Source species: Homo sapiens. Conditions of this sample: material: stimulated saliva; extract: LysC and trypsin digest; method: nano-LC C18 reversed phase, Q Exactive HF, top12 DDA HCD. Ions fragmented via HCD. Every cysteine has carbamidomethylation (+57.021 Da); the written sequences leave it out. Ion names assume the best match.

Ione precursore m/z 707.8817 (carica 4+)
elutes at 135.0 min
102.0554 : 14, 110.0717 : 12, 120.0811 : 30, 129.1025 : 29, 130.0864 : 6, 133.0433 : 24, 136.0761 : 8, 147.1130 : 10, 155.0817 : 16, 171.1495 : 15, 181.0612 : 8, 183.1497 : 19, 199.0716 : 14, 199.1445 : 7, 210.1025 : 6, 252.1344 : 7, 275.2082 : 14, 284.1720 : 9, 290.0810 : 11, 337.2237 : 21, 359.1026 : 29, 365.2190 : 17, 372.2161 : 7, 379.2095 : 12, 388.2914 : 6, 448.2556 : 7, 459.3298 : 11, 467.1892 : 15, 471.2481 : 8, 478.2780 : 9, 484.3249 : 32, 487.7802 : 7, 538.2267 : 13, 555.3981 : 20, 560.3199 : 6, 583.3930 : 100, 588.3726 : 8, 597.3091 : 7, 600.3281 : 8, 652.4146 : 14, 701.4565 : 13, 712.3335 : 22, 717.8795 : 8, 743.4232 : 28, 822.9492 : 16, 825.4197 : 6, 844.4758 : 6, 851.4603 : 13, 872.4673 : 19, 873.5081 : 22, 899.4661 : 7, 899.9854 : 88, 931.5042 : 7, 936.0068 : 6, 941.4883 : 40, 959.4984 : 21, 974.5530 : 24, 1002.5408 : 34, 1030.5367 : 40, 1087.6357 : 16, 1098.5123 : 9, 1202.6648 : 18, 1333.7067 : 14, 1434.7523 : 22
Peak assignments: 147.1130: y1 +K, 275.2082: y2 +K, 388.2914: y3 +L, 459.3298: y4 +A, 588.3726: y5 +E, 701.4565: y6 +L, 873.5081: y8 +GD, 974.5530: y9 +T, 487.7802: y9(2+), 1087.6357: y10 +L, 1202.6648: y11 +D, 1333.7067: y12 +M, 1434.7523: y13 +T, 717.8795: y13(2+), 822.9492: y15(2+) +PI, 851.4603: y16(2+) +G, 899.9854: y17(2+) +P, 600.3281: y17(3+), 484.3249: b4, 583.3930: b5 +V, 743.4232: b6 +C, 372.2161: b6(2+), 872.4673: b7 +E, 959.4984: b8 +S, 1030.5367: b9 +A, 129.1025: y1-H2O, 130.0864: y1-NH3, 941.4883: b8-H2O, 471.2481: b8-H2O(2+), 555.3981: a5, 844.4758: a7, 931.5042: a8, 1002.5408: a9, 155.0817: int PG, 252.1344: int PGP, 290.0810: int CE, 365.2190: int PGPI, 597.3091: int PGPITM, 102.0554: immonium E, 133.0433: immonium C(cam)
Candidate sequences:
  RLTLVCESAPGPITMDLTGDLEALKK	firm, 99%
Modifications: only the fixed ones | Formula: C122H210N32O40S2 | Intensity explained: 73% | Source protein: Rho GDP-dissociation inhibitor 2 (ARHGDIB, P52566) | Residues: 71-96 | Species: Homo sapiens | Measured neutral mass: 2827.498 Da | Order not shown by the fragments: R1-L4, P12-I13, G19-D20